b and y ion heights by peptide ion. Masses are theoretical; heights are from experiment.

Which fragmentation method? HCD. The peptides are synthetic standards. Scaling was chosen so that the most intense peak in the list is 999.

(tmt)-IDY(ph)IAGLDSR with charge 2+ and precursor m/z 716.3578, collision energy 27
175.119 70 y1
262.151 999 y2
343.254 80 b1
377.178 50 y3
458.281 150 b2
490.262 20 y4
547.283 40 y5
618.321 20 y6
701.311 30 b3
731.405 10 y7
814.395 40 b4
885.432 50 b5
942.453 40 b6
974.434 60 y8
1089.461 30 y9
1170.565 320 b8
1257.597 10 b9

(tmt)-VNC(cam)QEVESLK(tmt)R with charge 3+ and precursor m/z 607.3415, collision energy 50
175.119 999 y1
266.692 10 y2²⁺
323.234 20 y3²⁺
329.239 729 b1
366.750 100 y4²⁺
431.271 20 y5²⁺
443.282 859 b2
480.806 40 y6²⁺
532.377 50 y2
603.312 330 b3
645.461 20 y3
731.371 270 b4
732.493 130 y4
860.413 270 b5
959.482 60 b6
1088.524 40 b7
1175.556 20 b8
1217.705 20 y8
1491.779 40 y10

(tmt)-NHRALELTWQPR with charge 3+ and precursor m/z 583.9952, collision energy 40
175.119 999 y1
272.172 480 y2
319.190 177 b3²⁺
344.213 253 b1
354.709 89 b4²⁺
400.230 126 y3
411.251 76 b5²⁺
475.772 468 b6²⁺
481.272 114 b2
532.314 303 b7²⁺
557.306 38 y9²⁺
582.838 316 b8²⁺
586.310 266 y4
635.357 63 y10²⁺
675.878 89 b9²⁺
687.357 379 y5
703.886 114 y11²⁺
788.433 240 b11²⁺
800.441 303 y6
929.484 291 y7
950.537 89 b6
1042.568 190 y8
1113.605 316 y9
1350.748 51 b9

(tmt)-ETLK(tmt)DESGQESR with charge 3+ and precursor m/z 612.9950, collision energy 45
175.119 849 y1
262.151 999 y2
359.213 460 b1
391.194 60 y3
460.260 440 b2
465.805 150 b4²⁺
519.252 60 y4
523.318 619 b5²⁺
573.345 250 b3
576.274 160 y5
587.840 270 b6²⁺
631.356 100 b7²⁺
632.820 50 y9²⁺
659.866 150 b8²⁺
663.306 450 y6
689.362 50 y10²⁺
723.896 80 b9²⁺
792.348 609 y7
907.375 200 y8

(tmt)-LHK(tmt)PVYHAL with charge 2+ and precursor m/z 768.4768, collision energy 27
340.198 160 y3
343.254 150 b1
480.313 70 b2
503.261 50 y4
597.353 90 y8²⁺
598.881 130 b6²⁺
667.411 829 b7²⁺
699.382 190 y6
702.929 999 b8²⁺
837.571 180 b3
1033.692 100 b5
1193.699 110 y8
1196.756 80 b6

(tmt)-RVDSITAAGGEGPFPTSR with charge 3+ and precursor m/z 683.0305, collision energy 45
175.119 220 y1
193.639 120 b1²⁺
230.629 20 y4²⁺
243.174 20 b2²⁺
262.151 80 y2
300.687 999 b3²⁺
344.203 270 b4²⁺
363.199 60 y3
386.271 80 b1
400.745 70 b5²⁺
451.269 120 b6²⁺
460.251 370 y4
485.340 30 b2
486.787 110 b7²⁺
522.306 40 b8²⁺
550.817 40 b9²⁺
579.327 30 b10²⁺
600.367 230 b3
607.320 80 y5
643.849 10 b11²⁺
672.359 20 b12²⁺
687.399 100 b4
704.373 80 y6
761.394 180 y7
800.483 40 b5
890.437 20 y8
901.530 50 b6
947.458 30 y9
972.568 30 b7
1004.480 70 y10
1075.517 50 y11
1100.626 10 b9
1146.554 30 y12
1157.648 10 b10
1247.601 20 y13
1286.690 20 b11

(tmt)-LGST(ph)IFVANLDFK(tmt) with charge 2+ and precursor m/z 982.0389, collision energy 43
343.254 619 b1
376.276 559 y1
400.276 500 b2
487.308 210 b3
523.344 999 y2
638.371 210 y3
751.455 90 y4
865.498 120 y5
936.535 170 y6
1035.604 70 y7

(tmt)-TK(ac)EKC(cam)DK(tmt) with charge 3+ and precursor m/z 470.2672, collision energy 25
326.170 60 y3²⁺
376.276 480 y1
379.734 999 b4²⁺
459.749 170 b5²⁺
491.303 480 y2
517.263 180 b6²⁺
651.333 729 y3
758.461 30 b4

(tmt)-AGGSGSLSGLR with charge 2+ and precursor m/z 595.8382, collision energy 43
175.119 999 y1
288.203 50 y2
301.207 270 b1
345.224 110 y3
358.229 130 b2
432.257 110 y4
502.282 120 b4
545.341 50 y5
559.304 270 b5
632.373 40 y6
646.336 729 b6
689.394 60 y7
759.420 220 b7
776.426 60 y8
833.448 70 y9
846.452 160 b8
890.469 230 y10
903.473 250 b9